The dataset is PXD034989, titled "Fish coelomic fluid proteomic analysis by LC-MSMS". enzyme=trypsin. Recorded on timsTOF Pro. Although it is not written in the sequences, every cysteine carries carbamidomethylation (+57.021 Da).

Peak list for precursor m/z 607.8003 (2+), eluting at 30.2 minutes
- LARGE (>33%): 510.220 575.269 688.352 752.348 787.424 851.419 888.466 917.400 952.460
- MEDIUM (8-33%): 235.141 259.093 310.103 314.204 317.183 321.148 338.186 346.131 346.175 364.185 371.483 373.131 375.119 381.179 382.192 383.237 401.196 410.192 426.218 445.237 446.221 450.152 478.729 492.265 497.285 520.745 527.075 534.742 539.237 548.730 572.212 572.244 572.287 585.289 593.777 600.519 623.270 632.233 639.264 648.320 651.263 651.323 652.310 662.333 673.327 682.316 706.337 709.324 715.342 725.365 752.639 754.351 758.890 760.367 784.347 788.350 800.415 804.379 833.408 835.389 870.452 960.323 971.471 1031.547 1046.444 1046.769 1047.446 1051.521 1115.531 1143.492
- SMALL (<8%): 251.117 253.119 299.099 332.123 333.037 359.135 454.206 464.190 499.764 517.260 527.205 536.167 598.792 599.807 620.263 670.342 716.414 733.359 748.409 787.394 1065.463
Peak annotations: 235.141 a2+ | 317.183 y3-CH4SO+ | 346.175 b3-H2O+ | 364.185 b3+ | 381.179 y3+ | 426.218 y7++ | 445.237 b4-H2O+ | 446.221 y4-CH4SO+ | 510.220 y4+ | 575.269 y5-CH4SO+ | 598.792 parent-H2O++ | 639.264 y5+ | 688.352 y6-CH4SO+ | 752.348 y6+ | 787.424 y7-CH4SO+ | 833.408 y7-H2O+ | 851.419 y7+ | 888.466 y8-CH4SO+ | 952.460 y8+ | 1051.521 y9-CH4SO+ | 1115.531 y9+
ID: VYTVIEESM(+15.99)K - almost certain, 99%
Elemental formula: C53H87N11O19S
Calculated mass: 1213.5900 Da
Bond coverage: 7 of 9
Measured neutral mass: 1213.586 Da
Residues the ladder does not order: S8-K10